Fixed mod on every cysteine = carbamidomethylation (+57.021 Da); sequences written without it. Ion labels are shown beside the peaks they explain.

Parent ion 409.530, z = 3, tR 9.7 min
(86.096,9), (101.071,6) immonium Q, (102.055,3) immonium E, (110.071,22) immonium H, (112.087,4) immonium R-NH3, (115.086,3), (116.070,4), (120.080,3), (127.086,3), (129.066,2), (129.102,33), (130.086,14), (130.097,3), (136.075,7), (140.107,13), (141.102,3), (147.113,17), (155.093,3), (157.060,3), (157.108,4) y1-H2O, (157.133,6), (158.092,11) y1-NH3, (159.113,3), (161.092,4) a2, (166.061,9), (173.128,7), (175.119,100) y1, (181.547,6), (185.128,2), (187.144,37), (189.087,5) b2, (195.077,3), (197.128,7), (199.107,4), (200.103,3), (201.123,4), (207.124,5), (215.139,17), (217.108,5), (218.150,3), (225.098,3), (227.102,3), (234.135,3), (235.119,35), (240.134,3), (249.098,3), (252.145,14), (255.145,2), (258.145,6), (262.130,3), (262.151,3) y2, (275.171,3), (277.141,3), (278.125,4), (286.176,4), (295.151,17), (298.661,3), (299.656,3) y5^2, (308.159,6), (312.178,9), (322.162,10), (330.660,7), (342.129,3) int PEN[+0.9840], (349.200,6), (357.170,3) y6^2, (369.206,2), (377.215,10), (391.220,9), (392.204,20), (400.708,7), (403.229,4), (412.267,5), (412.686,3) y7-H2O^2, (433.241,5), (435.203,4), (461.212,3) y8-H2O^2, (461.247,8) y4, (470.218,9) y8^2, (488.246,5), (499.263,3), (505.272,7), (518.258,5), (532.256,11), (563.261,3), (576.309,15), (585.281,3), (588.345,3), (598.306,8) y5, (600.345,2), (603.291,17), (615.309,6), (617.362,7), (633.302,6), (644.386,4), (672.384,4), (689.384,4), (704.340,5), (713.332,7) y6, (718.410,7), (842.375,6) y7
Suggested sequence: TSVPEN[+0.9840]HAQSR
Estimated confidence: almost certain
Next best: none
Elemental formula: C49H79N17O20 | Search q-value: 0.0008 | Protein match: Serine/arginine repetitive matrix protein 2 (SRRM2, Q9UQ35) | Residues: 2170-2180

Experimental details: The study's record names Escherichia coli and Homo sapiens. Recorded for this sample: strain: A549; material: cells; treatment: 4% formaldehyde fixation; dose: 1 mM labeling reagent; time: 30 min labeling; medium: Ham's F-12K with 10% FBS. The digest was prepared with trypsin. Acquisition: HCD on Orbitrap Eclipse.